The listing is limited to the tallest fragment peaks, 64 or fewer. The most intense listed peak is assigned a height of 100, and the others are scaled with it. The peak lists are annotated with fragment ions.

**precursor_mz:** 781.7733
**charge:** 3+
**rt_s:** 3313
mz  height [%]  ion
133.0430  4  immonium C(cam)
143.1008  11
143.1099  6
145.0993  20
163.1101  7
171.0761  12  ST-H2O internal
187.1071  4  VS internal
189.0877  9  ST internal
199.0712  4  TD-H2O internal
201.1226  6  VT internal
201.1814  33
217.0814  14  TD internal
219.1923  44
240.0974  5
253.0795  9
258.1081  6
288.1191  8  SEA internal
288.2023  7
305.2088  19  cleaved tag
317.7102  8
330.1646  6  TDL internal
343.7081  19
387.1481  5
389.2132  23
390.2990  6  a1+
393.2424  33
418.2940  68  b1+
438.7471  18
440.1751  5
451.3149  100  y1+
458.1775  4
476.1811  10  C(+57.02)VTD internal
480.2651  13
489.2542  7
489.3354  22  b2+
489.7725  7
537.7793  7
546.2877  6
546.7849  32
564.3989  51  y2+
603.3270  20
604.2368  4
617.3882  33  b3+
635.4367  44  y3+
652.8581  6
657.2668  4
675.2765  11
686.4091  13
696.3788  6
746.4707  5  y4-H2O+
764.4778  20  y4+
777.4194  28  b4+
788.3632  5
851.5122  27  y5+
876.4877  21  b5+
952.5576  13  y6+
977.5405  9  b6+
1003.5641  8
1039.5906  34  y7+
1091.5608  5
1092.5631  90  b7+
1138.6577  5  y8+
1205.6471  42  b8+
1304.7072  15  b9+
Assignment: (+304.21)-IAQC(+57.02)VTDLVSTSEALK(+304.21), almost certain
Theoretical neutral mass: 2342.2977 Da
Protein match: I/LWEQ domain-containing protein (C7M84_017129, A0A423SL96)
Order not shown by the fragments: none

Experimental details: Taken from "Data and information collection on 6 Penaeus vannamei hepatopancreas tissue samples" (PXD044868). Biological source: Penaeus vannamei. Conditions of this sample: material: hepatopancreas; treatment: white spot syndrome virus infection; time: 12 h post infection. The peptides result from digestion with trypsin. The mass spectrometer used for acquisition was Q Exactive HF.